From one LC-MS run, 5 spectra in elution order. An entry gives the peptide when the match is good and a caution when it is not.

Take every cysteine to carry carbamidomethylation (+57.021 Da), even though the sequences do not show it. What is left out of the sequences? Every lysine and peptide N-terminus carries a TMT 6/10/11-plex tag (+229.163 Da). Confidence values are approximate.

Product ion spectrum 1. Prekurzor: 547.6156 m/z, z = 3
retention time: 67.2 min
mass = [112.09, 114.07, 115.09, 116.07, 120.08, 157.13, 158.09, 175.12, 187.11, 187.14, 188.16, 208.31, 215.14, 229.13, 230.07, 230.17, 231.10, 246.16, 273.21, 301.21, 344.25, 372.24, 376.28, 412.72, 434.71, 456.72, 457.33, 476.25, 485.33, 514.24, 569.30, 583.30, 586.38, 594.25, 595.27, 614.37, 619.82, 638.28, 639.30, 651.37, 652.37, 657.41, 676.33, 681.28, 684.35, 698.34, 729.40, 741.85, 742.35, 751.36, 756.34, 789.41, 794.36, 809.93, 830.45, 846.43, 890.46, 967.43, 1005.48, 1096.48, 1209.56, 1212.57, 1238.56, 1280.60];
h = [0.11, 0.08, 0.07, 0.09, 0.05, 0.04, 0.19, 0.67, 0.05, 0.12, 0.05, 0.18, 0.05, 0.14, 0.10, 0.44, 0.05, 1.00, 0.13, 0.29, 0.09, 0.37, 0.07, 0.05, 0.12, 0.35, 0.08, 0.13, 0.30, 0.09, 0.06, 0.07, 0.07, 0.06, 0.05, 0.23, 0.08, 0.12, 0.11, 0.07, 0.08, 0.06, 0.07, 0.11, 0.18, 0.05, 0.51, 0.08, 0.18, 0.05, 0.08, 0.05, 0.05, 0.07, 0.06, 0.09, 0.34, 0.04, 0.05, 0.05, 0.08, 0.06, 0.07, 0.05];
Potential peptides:
- AALEDTLAETEAR + a sodium ion in place of a proton (+21.982 Da) (site open) [0.90]
Measured neutral mass: 1639.825 Da
Matched peaks:
m/z 112.09: imm. R-NH3
m/z 158.09: y1-NH3
m/z 175.12: y1
m/z 187.14: TL-CO internal
m/z 215.14: TL internal
m/z 229.13: y2-NH3
m/z 230.17: whole tag
m/z 231.10: ET internal
m/z 246.16: y2
m/z 273.21: a1
m/z 301.21: b1
m/z 344.25: a2
m/z 372.24: b2
m/z 457.33: a3
m/z 476.25: y4
m/z 485.33: b3
m/z 514.24: y9++
m/z 586.38: a4
m/z 614.37: b4
m/z 676.33: y6
m/z 789.41: y7
m/z 890.46: y8

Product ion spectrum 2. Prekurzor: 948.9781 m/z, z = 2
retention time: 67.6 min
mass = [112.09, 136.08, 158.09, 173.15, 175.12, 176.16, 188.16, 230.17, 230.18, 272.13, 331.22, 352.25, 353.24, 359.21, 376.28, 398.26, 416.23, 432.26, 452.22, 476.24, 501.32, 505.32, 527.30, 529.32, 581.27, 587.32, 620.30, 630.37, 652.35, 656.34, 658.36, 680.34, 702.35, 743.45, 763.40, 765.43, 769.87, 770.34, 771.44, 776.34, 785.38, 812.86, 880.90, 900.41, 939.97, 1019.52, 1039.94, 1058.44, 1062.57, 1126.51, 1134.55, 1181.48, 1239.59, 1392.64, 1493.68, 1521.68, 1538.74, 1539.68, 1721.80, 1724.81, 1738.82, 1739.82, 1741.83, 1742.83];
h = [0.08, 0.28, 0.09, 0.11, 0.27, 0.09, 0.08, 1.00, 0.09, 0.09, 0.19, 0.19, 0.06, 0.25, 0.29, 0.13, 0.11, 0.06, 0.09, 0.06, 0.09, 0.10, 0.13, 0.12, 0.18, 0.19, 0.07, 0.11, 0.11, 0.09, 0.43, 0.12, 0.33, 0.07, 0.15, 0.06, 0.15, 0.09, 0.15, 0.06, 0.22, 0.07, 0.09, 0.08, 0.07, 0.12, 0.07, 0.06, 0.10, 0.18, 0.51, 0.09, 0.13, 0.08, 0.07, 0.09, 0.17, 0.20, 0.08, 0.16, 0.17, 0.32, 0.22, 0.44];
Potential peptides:
- EGLELPEDEEEK and a sodium ion in place of a proton (+21.982 Da), position not fixed by the fragments [0.90]
Measured neutral mass: 1895.942 Da
Matched peaks:
m/z 230.17: whole tag
m/z 331.22: a1
m/z 359.21: b1
m/z 376.28: y1
m/z 416.23: b2
m/z 501.32: a3
m/z 505.32: y2
m/z 529.32: b3
m/z 620.30: y8++
m/z 630.37: a4
m/z 658.36: b4
m/z 743.45: a5
m/z 763.40: y4
m/z 769.87: y11++
m/z 771.44: b5
m/z 939.97: precursor-H2O++
m/z 1019.52: b7
m/z 1126.51: y7
m/z 1134.55: b8
m/z 1239.59: y8
m/z 1392.64: b10
m/z 1493.68: a11
m/z 1521.68: b11
m/z 1538.74: y11

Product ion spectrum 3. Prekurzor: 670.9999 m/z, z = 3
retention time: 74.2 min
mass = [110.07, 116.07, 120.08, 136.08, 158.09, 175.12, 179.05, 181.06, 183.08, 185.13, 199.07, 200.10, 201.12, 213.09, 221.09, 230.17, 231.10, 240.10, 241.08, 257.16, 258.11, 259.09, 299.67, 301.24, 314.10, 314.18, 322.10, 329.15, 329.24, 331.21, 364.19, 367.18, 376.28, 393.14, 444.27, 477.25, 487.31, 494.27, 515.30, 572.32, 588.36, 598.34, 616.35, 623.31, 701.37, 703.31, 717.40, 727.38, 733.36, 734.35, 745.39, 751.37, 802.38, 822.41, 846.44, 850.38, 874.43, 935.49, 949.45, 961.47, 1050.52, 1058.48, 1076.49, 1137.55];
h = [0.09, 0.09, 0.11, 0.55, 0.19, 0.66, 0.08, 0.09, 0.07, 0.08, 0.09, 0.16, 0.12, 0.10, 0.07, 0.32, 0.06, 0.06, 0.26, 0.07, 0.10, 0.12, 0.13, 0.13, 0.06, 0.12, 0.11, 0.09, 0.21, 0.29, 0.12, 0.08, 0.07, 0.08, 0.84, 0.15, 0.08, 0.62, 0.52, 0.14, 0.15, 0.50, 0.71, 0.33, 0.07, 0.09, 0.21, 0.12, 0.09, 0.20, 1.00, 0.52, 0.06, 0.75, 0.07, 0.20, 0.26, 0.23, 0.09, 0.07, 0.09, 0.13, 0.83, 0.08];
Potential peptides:
- VDATEESDLAQQ[Deamidated]YGVR [0.99]
Mods: deamidation on Q12
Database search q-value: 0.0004
Measured neutral mass: 2009.978 Da
Matched peaks:
m/z 136.08: imm. Y
m/z 158.09: y1-NH3
m/z 175.12: y1
m/z 185.13: LA internal
m/z 200.10: AQ internal
m/z 213.09: TE-H2O internal
m/z 221.09: YG internal
m/z 230.17: whole tag
m/z 231.10: TE internal
m/z 241.08: EE-H2O internal
m/z 257.16: y2-NH3
m/z 258.11: QQ[Deamidated] internal
m/z 259.09: EE internal
m/z 301.24: a1
m/z 314.18: y3-NH3
m/z 329.15: AQQ[Deamidated] internal
m/z 329.24: b1
m/z 331.21: y3
m/z 444.27: b2
m/z 477.25: y4-NH3
m/z 487.31: a3
m/z 494.27: y4
m/z 515.30: b3
m/z 588.36: a4
m/z 598.34: b4-H2O
m/z 616.35: b4
m/z 623.31: y5
m/z 717.40: a5
m/z 727.38: b5-H2O
m/z 734.35: y6-NH3
m/z 745.39: b5
m/z 751.37: y6
m/z 822.41: y7
m/z 846.44: a6
m/z 874.43: b6
m/z 935.49: y8
m/z 961.47: b7
m/z 1050.52: y9
m/z 1058.48: b8-H2O
m/z 1076.49: b8
m/z 1137.55: y10

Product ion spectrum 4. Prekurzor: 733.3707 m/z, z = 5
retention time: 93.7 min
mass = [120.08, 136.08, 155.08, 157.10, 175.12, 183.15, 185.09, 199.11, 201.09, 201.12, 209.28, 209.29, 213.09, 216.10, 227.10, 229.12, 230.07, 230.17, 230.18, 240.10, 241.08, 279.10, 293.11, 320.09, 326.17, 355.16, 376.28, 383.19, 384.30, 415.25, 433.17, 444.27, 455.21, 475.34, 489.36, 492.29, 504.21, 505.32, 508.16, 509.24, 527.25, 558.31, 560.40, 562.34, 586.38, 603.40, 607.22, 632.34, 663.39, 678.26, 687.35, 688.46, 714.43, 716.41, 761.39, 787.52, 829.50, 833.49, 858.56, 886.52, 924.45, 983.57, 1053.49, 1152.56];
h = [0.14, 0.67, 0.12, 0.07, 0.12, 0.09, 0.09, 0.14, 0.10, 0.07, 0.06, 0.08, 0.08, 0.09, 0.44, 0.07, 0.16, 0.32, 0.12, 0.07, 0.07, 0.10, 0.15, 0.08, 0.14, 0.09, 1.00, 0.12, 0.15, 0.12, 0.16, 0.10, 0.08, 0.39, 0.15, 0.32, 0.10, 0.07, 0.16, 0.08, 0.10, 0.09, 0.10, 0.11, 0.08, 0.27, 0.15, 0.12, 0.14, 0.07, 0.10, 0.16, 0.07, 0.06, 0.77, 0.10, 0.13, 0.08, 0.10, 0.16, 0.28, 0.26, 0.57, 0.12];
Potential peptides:
- VDSTEYEVASQPEVETSPLGDGASPGPEQVK picked at isotope +2 [0.90]
Mods: only the fixed ones
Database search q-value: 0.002
Measured neutral mass: 3661.817 Da (M+2 peak)
Matched peaks:
m/z 136.08: imm. Y
m/z 155.08: PG internal
m/z 157.10: SP-CO internal
m/z 185.09: SP internal
m/z 199.11: PE-CO internal
m/z 201.12: EV-CO internal
m/z 216.10: SQ internal
m/z 227.10: PE internal
m/z 229.12: EV internal
m/z 230.17: whole tag
m/z 293.11: EY internal
m/z 326.17: PEV internal
m/z 355.16: QPE internal
m/z 376.28: y1
m/z 383.19: PLGD internal
m/z 415.25: y5++
m/z 444.27: b2
m/z 455.21: PEVE internal
m/z 475.34: y2
m/z 492.29: y7++
m/z 509.24: PGPEQ internal
m/z 586.38: y3-NH3
m/z 603.40: y3
m/z 632.34: b4
m/z 714.43: y4-H2O
m/z 761.39: b5
m/z 829.50: y5
m/z 886.52: y6
m/z 924.45: b6
m/z 983.57: y7
m/z 1053.49: b7
m/z 1152.56: b8

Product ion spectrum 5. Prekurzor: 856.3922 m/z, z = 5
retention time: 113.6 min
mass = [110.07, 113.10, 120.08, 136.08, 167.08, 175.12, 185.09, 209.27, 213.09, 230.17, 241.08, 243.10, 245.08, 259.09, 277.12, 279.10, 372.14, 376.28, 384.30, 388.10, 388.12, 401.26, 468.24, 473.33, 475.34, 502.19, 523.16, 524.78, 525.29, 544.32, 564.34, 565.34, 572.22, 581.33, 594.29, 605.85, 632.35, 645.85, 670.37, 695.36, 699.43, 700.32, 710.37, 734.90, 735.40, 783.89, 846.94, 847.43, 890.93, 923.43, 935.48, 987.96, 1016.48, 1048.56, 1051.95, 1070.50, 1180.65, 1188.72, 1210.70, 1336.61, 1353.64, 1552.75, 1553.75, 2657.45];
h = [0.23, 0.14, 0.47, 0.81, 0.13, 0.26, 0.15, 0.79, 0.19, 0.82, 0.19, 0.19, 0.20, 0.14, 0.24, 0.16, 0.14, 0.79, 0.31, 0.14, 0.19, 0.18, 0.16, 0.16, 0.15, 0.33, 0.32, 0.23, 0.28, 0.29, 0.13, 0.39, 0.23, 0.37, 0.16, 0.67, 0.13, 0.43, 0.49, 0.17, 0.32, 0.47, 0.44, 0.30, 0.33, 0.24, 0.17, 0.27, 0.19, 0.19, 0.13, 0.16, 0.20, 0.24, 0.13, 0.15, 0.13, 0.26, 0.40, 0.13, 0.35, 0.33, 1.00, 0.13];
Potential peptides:
- DRAEAYLIEEM[Oxidation]YDEAIQDYETAQEHNENDQQIR picked at isotope +3 [0.75]
- DRAEAYLIEEM[Oxidation]YDEAIQ[Deamidated]DYETAQEHNENDQQIR picked at isotope +2 [0.05]
- DRAEAYLIEEM[Oxidation]YDEAIQDYETAQ[Deamidated]EHNENDQQIR picked at isotope +2 [0.05]
A deamidated peptide is hard to tell from a heavier isotope of the unmodified one.
Measured neutral mass: 4276.925 Da (M+3 peak)
Matched peaks for the leading candidate:
m/z 110.07: imm. H
m/z 136.08: imm. Y
m/z 175.12: y1
m/z 230.17: whole tag
m/z 468.24: b6++
m/z 524.78: b7++
m/z 525.29: b7++ M+1
m/z 544.32: y4
m/z 581.33: b8++
m/z 645.85: b9++
m/z 710.37: b10++
m/z 783.89: b11++
m/z 935.48: b6
m/z 1016.48: y8
m/z 1048.56: b7
m/z 1070.50: b16-H2O++

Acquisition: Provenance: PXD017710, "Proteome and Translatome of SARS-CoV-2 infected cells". Sample: Homo sapiens. Conditions of this sample: run type: fraction series; material: cells; fraction: 1. The peptides result from digestion with trypsin. Spectra were recorded on Q Exactive HF using HCD fragmentation.